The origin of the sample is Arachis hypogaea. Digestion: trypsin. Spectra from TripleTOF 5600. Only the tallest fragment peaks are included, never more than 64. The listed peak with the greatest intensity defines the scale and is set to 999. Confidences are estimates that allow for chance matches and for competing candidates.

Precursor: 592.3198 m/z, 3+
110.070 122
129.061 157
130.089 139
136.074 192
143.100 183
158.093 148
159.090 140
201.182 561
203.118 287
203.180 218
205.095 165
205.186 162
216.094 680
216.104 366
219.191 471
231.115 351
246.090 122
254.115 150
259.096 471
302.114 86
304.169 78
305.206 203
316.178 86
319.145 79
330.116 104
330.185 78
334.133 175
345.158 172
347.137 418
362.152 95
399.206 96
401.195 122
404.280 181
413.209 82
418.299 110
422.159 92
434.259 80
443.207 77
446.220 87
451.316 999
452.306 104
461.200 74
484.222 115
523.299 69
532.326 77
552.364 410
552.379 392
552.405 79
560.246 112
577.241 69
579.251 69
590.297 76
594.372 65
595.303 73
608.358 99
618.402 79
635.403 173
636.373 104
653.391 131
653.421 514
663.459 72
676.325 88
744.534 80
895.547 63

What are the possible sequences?
1. TNMVMVFGEITTK[+304.2054] (very strong)

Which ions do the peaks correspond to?
216.094 is b2 | 319.145 is a3 | 330.116 is b3-NH3 | 330.185 is internal-VMV | 345.158 is internal-NMV | 347.137 is b3 | 362.152 is internal-MVM | 451.316 is y1 | 552.364 is y2 | 577.241 is b5 | 635.403 is y3-H2O | 653.421 is y3 | 676.325 is b6 | 895.547 is y5